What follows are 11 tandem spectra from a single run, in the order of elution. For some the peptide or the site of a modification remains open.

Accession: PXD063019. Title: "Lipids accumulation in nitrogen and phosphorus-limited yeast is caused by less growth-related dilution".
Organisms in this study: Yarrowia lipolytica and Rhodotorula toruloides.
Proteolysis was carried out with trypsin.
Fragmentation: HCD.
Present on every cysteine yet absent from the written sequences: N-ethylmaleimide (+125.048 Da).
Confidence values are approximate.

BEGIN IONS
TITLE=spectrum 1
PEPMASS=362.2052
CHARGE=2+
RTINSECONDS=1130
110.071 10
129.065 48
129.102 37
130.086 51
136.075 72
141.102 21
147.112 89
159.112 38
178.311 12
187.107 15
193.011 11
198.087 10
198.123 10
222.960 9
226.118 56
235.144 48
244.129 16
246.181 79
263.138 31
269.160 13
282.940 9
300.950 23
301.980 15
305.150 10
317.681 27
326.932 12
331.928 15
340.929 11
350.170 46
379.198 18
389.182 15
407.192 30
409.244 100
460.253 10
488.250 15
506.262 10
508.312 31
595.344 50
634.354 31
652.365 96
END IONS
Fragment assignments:
147.112: y_1+
246.181: y_2+
409.244: y_3+
508.312: y_4+
595.344: y_5+
652.365: y_6+
129.065: b_2+
129.102: y_1-H2O+
130.086: y_1-NH3+
634.354: y_6-H2O+
317.681: y_6-H2O++
198.087: b_3-H2O+
159.112: int(SV-CO)
187.107: int(SV)
226.118: int(GSV-H2O)
235.144: int(VY-CO)
244.129: int(GSV)
263.138: int(VY)
350.170: int(SVY)
407.192: int(GSVY)
136.075: imm(Y)
ID: AGSVYVK (0.98)
Error: -0.6 ppm
Share of listed intensity explained: 80%
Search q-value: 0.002
From protein: Small ribosomal subunit protein uS5 (FGENESH: predicted gene_3.548, A0A061AXW8)
Measured neutral mass: 722.396 Da

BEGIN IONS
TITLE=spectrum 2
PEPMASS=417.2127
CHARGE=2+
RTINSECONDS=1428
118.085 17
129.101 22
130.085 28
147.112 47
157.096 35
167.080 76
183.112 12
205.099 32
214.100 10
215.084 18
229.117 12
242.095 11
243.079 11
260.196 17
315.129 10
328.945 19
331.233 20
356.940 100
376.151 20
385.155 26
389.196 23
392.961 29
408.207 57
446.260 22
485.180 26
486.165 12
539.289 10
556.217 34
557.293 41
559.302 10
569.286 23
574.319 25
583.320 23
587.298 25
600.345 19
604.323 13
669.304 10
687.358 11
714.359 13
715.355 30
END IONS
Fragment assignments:
147.112: y_1+
260.196: y_2+
331.233: y_3+
446.260: y_4+
574.319: y_5+
129.101: y_1-H2O+
130.085: y_1-NH3+
557.293: y_5-NH3+
242.095: b_2-H2O+
243.079: b_2-NH3+
485.180: b_4-H2O+
486.165: b_4-NH3+
556.217: b_5-H2O+
669.304: b_6-H2O+
408.207: prec-H2O++
315.129: int(QDA)
ID: QMQDALK (0.98)
Error: -0.5 ppm
Share of listed intensity explained: 39%
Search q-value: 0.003
Measured neutral mass: 832.411 Da

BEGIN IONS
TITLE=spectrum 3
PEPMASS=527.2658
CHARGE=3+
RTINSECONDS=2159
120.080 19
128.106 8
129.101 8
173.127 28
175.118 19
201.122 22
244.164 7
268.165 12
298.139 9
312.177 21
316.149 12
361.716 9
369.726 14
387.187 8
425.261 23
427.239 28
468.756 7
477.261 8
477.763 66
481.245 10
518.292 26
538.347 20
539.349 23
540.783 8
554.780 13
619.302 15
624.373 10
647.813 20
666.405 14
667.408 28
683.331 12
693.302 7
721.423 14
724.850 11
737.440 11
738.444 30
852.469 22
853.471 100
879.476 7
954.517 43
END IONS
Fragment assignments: no assignments
ID: none found
Measured neutral mass: 1578.776 Da

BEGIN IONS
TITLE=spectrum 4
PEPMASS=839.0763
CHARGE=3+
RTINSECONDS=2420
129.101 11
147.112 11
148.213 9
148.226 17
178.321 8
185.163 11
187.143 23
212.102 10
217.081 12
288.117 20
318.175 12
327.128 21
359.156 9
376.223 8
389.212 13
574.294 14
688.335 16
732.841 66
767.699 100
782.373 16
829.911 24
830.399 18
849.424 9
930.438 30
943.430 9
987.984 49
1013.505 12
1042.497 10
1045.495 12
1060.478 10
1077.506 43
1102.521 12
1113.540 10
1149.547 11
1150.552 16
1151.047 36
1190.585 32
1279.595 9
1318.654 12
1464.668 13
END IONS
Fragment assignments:
147.112: y_1+
376.223: y_4+
987.984: y_20++
1045.495: y_21++
1102.521: y_22++
1151.047: y_23++
767.699: y_23+++
1149.547: b_23++
129.101: y_1-H2O+
930.438: y_19-H2O++
187.143: a_2+
327.128: int(PND)
ID: TIPNDPDQDLNGHGSHVAGTIASAK (0.90)
Error: -1.1 ppm
Share of listed intensity explained: 41%
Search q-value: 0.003
Measured neutral mass: 2514.207 Da

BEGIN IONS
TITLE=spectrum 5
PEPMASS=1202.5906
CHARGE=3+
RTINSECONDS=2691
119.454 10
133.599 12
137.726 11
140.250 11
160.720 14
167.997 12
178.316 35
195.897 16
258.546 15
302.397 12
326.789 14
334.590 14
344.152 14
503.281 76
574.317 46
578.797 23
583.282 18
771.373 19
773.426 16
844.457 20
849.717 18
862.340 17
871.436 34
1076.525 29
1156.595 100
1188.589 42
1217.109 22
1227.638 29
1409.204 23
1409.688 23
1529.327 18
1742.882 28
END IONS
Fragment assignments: no assignments
ID: none found
Measured neutral mass: 3604.750 Da

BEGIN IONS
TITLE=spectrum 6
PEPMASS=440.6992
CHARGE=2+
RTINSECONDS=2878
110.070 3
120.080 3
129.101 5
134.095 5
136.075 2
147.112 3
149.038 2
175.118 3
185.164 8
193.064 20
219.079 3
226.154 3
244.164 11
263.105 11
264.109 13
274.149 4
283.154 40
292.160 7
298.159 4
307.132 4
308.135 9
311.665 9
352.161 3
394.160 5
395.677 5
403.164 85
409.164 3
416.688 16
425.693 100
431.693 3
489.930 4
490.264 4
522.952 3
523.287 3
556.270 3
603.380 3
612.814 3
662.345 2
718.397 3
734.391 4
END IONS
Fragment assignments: no assignments
ID: unknown
Measured neutral mass: 879.384 Da

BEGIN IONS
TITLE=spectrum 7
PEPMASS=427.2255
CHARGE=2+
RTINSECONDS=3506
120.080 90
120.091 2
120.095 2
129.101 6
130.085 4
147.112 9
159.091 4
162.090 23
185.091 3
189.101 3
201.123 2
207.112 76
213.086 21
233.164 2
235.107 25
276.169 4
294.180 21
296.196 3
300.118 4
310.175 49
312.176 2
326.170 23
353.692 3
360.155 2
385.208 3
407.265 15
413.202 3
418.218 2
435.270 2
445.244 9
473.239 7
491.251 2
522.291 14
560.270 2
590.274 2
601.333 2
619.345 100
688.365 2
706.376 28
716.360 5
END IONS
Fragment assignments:
147.112: y_1+
294.180: y_2+
407.265: y_3+
522.291: y_4+
619.345: y_5+
310.175: y_5++
706.376: y_6+
353.692: y_6++
235.107: b_2+
560.270: b_5+
129.101: y_1-H2O+
130.085: y_1-NH3+
276.169: y_2-H2O+
601.333: y_5-H2O+
688.365: y_6-H2O+
207.112: a_2+
418.218: prec-H2O++
185.091: int(SP)
213.086: int(PD)
300.118: int(SPD)
326.170: int(PDI)
413.202: int(SPDI)
473.239: int(PDIF)
120.080: imm(F)
ID: FSPDIFK (0.95)
Error: -2.0 ppm
Share of listed intensity explained: 88%
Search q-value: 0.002
Measured neutral mass: 852.436 Da

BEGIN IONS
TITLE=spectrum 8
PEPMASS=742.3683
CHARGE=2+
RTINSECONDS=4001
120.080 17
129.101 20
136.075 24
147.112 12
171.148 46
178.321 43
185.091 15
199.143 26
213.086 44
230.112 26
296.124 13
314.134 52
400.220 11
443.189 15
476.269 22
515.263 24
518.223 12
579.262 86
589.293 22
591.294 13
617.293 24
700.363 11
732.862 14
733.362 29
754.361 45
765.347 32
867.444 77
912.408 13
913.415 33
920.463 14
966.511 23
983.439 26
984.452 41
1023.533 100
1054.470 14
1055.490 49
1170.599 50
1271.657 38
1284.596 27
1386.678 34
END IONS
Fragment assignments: no assignments
ID: unknown
Measured neutral mass: 1482.722 Da

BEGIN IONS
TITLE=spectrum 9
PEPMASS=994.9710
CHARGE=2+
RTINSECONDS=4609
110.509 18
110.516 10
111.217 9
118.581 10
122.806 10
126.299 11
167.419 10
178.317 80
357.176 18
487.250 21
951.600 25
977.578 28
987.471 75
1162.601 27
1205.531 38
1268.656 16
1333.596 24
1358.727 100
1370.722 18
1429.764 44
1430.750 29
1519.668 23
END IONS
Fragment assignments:
987.471: y_9+
1205.531: y_11+
1333.596: y_12+
1519.668: y_13+
357.176: b_3+
ID: LQDLWQSMPSLDESSPR (0.90)
Error: -1.8 ppm
Share of listed intensity explained: 28%
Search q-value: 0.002
Measured neutral mass: 1987.927 Da

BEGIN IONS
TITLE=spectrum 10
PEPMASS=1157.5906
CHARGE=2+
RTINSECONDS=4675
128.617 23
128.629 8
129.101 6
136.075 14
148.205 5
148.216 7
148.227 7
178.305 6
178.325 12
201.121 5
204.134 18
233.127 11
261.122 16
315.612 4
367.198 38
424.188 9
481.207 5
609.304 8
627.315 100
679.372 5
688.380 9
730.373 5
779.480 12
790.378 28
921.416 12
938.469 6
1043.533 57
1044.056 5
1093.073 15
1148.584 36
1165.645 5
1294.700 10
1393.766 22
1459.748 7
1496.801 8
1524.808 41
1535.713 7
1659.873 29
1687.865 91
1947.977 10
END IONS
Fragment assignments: no assignments
ID: unidentified
Measured neutral mass: 2313.167 Da

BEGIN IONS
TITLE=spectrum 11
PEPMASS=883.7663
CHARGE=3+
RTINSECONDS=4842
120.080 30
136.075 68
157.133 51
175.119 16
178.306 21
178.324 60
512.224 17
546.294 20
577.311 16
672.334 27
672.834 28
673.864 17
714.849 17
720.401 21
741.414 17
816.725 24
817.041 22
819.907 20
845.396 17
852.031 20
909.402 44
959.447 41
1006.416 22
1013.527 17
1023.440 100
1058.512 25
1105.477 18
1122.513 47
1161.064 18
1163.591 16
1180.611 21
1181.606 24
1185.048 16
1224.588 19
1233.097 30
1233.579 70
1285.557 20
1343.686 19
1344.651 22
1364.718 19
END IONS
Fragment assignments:
175.119: y_1+
546.294: y_4+
909.402: y_7+
1023.440: y_8+
512.224: y_8++
1122.513: y_9+
1285.557: y_10+
1233.097: y_21++
1364.718: b_13+
845.396: y_7-CH4SO+
959.447: y_8-CH4SO+
1006.416: y_8-NH3+
1058.512: y_9-CH4SO+
1105.477: y_9-NH3+
1224.588: y_21-NH3++
673.864: b_13-H2O++
157.133: a_2+
120.080: imm(F)
136.075: imm(Y)
ID: ALPSILAHTPESFYVNTM(ox)DELER (0.90)
Error: -0.8 ppm
Share of listed intensity explained: 55%
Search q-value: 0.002
Measured neutral mass: 2648.277 Da